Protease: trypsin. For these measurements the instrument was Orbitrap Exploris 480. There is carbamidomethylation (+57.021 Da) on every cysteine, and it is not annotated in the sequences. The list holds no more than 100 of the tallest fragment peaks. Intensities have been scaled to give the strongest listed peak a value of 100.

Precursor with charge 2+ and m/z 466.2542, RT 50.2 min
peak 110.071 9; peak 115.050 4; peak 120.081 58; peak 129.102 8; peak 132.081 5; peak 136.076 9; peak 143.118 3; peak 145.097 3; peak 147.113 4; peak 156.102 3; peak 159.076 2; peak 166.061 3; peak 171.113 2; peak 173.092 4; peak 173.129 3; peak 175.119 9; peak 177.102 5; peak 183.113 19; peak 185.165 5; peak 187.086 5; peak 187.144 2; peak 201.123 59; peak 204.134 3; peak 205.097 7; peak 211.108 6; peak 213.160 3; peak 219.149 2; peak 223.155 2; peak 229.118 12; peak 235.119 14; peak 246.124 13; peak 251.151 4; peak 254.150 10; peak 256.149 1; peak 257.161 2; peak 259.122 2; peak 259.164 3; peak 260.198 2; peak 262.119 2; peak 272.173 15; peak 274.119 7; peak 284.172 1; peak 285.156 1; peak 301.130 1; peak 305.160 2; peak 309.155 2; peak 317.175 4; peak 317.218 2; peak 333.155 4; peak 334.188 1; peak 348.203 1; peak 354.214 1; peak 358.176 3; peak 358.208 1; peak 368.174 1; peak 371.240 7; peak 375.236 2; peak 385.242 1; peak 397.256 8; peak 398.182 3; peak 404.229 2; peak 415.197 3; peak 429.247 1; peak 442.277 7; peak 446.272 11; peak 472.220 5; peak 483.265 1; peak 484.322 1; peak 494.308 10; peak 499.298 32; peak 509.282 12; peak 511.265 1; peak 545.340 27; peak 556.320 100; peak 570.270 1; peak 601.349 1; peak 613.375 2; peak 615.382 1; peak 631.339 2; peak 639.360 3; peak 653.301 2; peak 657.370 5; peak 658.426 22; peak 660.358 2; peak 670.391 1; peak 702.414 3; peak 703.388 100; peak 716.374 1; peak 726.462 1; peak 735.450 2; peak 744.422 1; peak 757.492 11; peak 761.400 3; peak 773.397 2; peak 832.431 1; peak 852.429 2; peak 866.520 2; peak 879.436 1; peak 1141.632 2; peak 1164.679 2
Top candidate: EVFGGAVPR (confidence 0.99)
Modifications: none
Precursor error: +1.6 ppm
Cleavages seen: 7 of 8
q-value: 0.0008
Precursor neutral mass: 930.494 Da
Order not fixed by the main ion series: E1-V2
Ion assignments: 115.050 [int. GG]; 120.081 [F immonium]; 143.118 [int. AV-CO]; 171.113 [int. AV]; 175.119 [y1]; 177.102 [int. FG-CO]; 201.123 [a2]; 205.097 [int. FG]; 211.108 [b2-H2O]; 229.118 [b2]; 262.119 [int. FGG]; 272.173 [y2]; 285.156 [int. GGAV]; 333.155 [int. FGGA]; 354.214 [y3-NH3]; 358.176 [b3-H2O]; 371.240 [y3]; 415.197 [b4-H2O]; 442.277 [y4]; 472.220 [b5-H2O]; 499.298 [y5]; 556.320 [y6]; 703.388 [y7]